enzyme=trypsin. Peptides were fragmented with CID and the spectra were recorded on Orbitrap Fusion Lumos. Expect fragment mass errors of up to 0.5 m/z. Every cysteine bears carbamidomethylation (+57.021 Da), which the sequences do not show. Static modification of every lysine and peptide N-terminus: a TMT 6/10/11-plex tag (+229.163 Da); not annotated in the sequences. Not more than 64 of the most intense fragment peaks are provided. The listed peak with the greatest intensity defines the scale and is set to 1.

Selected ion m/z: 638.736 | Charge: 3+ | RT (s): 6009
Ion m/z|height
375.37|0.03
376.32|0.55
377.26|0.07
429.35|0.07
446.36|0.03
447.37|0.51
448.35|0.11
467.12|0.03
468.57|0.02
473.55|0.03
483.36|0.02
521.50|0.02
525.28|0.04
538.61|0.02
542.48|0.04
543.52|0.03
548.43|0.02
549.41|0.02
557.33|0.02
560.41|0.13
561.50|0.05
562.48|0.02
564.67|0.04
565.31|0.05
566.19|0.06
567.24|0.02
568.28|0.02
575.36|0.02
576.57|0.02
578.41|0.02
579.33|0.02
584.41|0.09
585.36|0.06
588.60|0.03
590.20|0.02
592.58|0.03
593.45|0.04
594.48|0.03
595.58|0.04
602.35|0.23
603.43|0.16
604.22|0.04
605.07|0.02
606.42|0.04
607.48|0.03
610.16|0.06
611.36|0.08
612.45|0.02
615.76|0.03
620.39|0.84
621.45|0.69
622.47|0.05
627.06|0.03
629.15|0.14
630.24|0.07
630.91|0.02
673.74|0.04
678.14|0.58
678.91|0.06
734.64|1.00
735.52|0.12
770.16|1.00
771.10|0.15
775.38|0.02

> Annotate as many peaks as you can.
m/z 376.32: y1
m/z 377.26: y1 isotope
m/z 447.37: y2
m/z 448.35: y2 isotope
m/z 560.41: y3
m/z 561.50: y3 isotope
m/z 678.14: b10++
m/z 734.64: b11++
m/z 770.16: b12++

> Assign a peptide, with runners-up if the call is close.
ELSDLLEVLLLAK
ID confidence: highly likely, 95%

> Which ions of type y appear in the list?
y1, y2 and y3.